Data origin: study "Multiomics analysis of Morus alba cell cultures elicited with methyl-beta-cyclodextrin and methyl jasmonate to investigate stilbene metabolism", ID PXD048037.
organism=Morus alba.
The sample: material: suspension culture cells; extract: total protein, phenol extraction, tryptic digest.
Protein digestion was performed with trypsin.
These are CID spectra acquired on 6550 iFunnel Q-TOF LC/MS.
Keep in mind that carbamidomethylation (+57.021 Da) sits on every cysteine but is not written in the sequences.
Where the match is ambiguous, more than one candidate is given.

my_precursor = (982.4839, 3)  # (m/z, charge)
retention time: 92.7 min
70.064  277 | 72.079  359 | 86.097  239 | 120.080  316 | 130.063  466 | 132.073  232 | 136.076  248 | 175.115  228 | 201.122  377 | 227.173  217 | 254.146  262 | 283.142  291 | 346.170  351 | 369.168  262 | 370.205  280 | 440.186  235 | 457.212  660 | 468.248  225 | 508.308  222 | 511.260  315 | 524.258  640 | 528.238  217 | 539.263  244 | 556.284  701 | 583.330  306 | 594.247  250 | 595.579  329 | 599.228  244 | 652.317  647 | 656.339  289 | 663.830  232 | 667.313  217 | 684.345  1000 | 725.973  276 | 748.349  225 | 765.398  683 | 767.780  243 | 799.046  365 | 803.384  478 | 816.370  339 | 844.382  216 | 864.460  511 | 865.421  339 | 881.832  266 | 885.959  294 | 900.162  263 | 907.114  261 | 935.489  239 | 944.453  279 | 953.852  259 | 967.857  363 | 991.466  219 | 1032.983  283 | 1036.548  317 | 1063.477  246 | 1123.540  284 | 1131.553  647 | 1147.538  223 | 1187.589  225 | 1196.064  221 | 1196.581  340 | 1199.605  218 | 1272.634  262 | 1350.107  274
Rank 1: WGVNVQPYSGSPANFAAYTAVLQPHDR
Est. probability: 0.90
PTMs: none; Calculated monoisotopic mass: 2944.4256 Da; Precursor mass error: +1.4 ppm; Matched intensity: 46%; Backbone bonds with an ion: 13 of 26; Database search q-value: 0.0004; Source protein: Serine hydroxymethyltransferase (L484_026837, W9RUJ2); Location: 97-123; Order not fixed by the main ion series: W1-N4, P7-Y8, S9-S11, P12-A17, P24-D26
Fragment assignments:
- 684.345: b6
- 556.284: b5
- 765.398: y6
- 457.212: b4
- 1131.553: y21++
- 652.317: y5
- 524.258: y4
- 864.460: y7
- 72.079: immonium V
- 1036.548: y9
- 120.080: immonium F
- 885.959: y16++
- 370.205: int(GVNV)
- 944.453: b8
- 70.064: immonium P
- 136.076: immonium Y
- 539.263: b5-NH3
- 86.097: immonium L/I
- 935.489: y8
- 440.186: b4-NH3
- 175.115: y1
- 468.248: y8++
- 1199.605: y10
- 667.313: b6-NH3